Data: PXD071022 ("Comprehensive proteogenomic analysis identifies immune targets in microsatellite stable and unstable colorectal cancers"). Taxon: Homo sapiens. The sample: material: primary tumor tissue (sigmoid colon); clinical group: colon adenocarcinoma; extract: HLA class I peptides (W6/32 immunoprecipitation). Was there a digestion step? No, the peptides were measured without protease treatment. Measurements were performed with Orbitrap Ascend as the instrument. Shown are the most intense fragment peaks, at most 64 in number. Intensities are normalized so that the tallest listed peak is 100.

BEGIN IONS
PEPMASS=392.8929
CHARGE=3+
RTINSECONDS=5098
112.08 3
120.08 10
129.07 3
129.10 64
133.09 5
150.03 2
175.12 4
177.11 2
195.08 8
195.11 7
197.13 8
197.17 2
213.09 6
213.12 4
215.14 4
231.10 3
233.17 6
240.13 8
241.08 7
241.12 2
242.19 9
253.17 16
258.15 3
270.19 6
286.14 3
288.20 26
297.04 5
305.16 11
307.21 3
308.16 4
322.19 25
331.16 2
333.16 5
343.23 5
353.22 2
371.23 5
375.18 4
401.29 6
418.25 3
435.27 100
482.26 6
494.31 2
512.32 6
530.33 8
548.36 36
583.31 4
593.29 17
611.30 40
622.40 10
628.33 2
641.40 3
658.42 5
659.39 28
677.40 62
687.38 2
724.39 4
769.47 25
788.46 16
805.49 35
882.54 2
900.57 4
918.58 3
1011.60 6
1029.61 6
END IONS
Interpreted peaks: y2 322.19 | y3 435.27 | y4 548.36 | y5 677.40 | y6 805.49 | y7 918.58 | y2-NH3 305.16 | y3-NH3 418.25 | y5-H2O 659.39 | y6-NH3 788.46 | y7-H2O 900.57 | y8-H2O 1029.61 | b2-H2O 241.08 | b4-H2O 482.26 | b5-H2O 611.30 | b6-H2O 724.39 | a2 231.10 | int(KE-H2O) 240.13 | int(IK) 242.19 | int(KE) 258.15 | int(LR) 270.19 | int(EIK-H2O) 353.22 | int(EIK) 371.23 | int(EILR) 512.32 | imm(F) 120.08
Proposed peptides:
- EEIKEILRF, 0.99
Modifications: none; Theoretical neutral mass: 1175.6550 Da; Cleavages seen: 6 of 8; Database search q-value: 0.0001; Source protein: Amino acid transporter heavy chain SLC3A1 (SLC3A1, Q07837); Location: 294-302; Precursor neutral mass: 1175.657 Da; Order not fixed by the main ion series: R8-F9